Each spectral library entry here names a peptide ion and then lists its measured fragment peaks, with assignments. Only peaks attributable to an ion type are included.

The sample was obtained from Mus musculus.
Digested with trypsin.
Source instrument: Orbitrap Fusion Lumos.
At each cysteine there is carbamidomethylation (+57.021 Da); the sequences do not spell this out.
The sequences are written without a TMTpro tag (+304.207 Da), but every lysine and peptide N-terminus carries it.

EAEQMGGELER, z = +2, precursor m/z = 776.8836
> m=158.092;h=31 y1-NH3
> m=175.118;h=100 y1
> m=244.092;h=23 internal GGE
> m=304.161;h=24 y2
> m=305.214;h=45 tag ion
> m=406.261;h=19 a1
> m=417.245;h=33 y3
> m=434.255;h=33 b1
> m=505.295;h=25 b2
> m=634.334;h=40 b3
> m=791.369;h=20 y7
> m=919.427;h=32 y8
> m=1119.505;h=73 y10
> m=1136.521;h=32 b8
Match confidence: 99%

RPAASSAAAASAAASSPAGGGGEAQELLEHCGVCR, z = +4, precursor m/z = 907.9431
> m=491.239;h=17 y4
> m=651.269;h=30 y5
> m=788.327;h=58 y6
> m=917.370;h=44 y7
> m=917.547;h=13 a7
> m=945.542;h=24 b7
> m=988.584;h=16 a8
> m=1016.579;h=69 b8
> m=1030.453;h=43 y8
> m=1059.621;h=17 a9
> m=1087.616;h=99 b9
> m=1130.660;h=14 a10
> m=1143.538;h=31 y9
> m=1158.653;h=99 b10
> m=1217.690;h=17 a11
> m=1227.675;h=88 b11-H2O
> m=1245.685;h=100 b11
> m=1272.579;h=27 y10
> m=1288.727;h=15 a12
> m=1298.712;h=83 b12-H2O
> m=1316.723;h=65 b12
> m=1359.764;h=10 a13
> m=1383.615;h=11 y11-NH3
> m=1387.759;h=80 b13
> m=1400.638;h=19 y11
> m=1458.796;h=36 b14
> m=1471.676;h=24 y12
> m=1527.818;h=22 b15-H2O
> m=1545.828;h=15 b15
> m=1604.863;h=9 a16
> m=1614.850;h=16 b16-H2O
> m=1632.860;h=9 b16
> m=1714.760;h=11 y15
> m=1771.779;h=8 y16
> m=1828.802;h=25 y17
> m=1899.840;h=13 y18
> m=1979.873;h=8 y19-NH3
> m=1996.892;h=31 y19
Match confidence: 99%

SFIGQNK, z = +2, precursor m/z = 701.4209
> m=120.080;h=31 Imm-F
> m=305.214;h=100 tag ion
> m=392.246;h=71 b1
> m=451.319;h=70 y1
> m=511.319;h=23 a2
> m=539.314;h=72 b2
> m=652.398;h=23 b3
> m=750.442;h=33 y4
Match confidence: 98%